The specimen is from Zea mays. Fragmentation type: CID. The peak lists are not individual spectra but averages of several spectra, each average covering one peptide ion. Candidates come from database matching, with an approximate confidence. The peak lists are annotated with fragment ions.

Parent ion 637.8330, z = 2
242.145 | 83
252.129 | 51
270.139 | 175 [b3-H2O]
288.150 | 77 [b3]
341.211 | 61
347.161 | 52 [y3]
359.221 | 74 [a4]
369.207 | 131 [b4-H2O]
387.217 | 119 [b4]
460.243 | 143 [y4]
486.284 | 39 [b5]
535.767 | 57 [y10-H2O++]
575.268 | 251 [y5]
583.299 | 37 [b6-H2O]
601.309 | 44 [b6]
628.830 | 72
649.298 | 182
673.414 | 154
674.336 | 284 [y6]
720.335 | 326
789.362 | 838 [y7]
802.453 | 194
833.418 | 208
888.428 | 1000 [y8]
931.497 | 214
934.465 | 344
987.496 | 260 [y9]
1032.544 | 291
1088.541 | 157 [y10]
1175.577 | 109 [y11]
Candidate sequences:
* VSTVVDVDLGDR [0.99]
Molecular formula: C53H91N15O21; Monoisotopic mass: 1273.6514 Da; Explained intensity: 64%; Backbone bonds with an ion: 9 of 11